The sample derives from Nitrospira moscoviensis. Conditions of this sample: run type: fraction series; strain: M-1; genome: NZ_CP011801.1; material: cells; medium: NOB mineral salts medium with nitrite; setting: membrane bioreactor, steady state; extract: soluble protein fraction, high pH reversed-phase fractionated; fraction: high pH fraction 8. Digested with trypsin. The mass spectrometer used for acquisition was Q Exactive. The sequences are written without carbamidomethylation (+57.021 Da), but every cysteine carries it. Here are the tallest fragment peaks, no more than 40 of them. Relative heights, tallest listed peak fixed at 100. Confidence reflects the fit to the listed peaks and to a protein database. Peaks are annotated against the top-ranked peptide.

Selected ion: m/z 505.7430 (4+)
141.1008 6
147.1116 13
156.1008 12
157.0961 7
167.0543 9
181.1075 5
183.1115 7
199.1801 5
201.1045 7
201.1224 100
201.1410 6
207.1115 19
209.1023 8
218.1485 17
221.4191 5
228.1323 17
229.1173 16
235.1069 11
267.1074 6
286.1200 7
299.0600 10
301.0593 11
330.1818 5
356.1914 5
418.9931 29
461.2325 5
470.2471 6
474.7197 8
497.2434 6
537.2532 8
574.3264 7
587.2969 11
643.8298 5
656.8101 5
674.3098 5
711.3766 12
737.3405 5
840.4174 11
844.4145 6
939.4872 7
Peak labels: 147.1116 y1; 201.1224 a2; 218.1485 y2; 229.1173 b2; 537.2532 y5; 674.3098 y6; 844.4145 y8
Leading candidate: DIATMAHELGHAVHGMMAK
Reliability: 90%
PTMs: none | Formula: C85H138N26O25S3 | Calculated monoisotopic mass: 2018.9489 Da | Precursor error: -2.9 ppm | Backbone bonds with an ion: 6 of 18 | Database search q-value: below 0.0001 | From protein: Putative Oligoendopeptidase F (NITMOv2_3603, A0A0K2GGB6) | Location: 390-408 | Precursor neutral mass: 2018.943 Da | Order not fixed by the main ion series: D1-I2, A3-H11, A12-V13, G15-M17
Likely also present: GGIISFVEHLNEAK/3 at m/z 505.27, with 228.1323 b3; 461.2325 y4; 711.3766 y6; 840.4174 y7; 939.4872 y8